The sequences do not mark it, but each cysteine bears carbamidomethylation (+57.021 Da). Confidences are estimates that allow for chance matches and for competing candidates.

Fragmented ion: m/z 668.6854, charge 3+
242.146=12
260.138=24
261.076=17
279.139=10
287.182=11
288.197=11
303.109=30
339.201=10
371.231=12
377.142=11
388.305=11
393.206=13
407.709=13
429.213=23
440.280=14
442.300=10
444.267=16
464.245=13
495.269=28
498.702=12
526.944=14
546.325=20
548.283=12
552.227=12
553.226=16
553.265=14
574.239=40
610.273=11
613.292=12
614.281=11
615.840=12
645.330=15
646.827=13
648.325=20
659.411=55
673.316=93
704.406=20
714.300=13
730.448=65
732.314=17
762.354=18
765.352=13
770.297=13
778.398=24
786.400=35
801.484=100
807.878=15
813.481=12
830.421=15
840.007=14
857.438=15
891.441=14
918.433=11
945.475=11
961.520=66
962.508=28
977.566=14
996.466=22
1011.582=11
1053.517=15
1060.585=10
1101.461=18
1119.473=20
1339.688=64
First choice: SDNKEVLASVCAAITNIAK, probability 0.99
Mods: only the fixed ones; Chemical formula: C84H146N24O30S; Matched intensity: 34%; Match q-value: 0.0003; Protein: Outer dynein arm-docking complex subunit 2 (Odad2, B2RY50); Residues: 885-903; Neutral mass: 2003.034 Da; Order not fixed by the main ion series: S1-V6, T15-K19
Peak annotations: 801.484 (y8); 673.316 (b6); 961.520 (y9); 730.448 (y7); 659.411 (y6); 786.400 (b7); 546.325 (y5); 857.438 (b8); 371.231 (int(VLAS)); 1060.585 (y10)

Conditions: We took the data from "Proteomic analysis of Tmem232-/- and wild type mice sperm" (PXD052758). In terms of species, the sample is from Mus musculus. Peptides were generated by digestion with trypsin. Spectra were acquired on timsTOF Pro. Where isotope peaks gave a fragment's charge, it was converted to its singly charged m/z.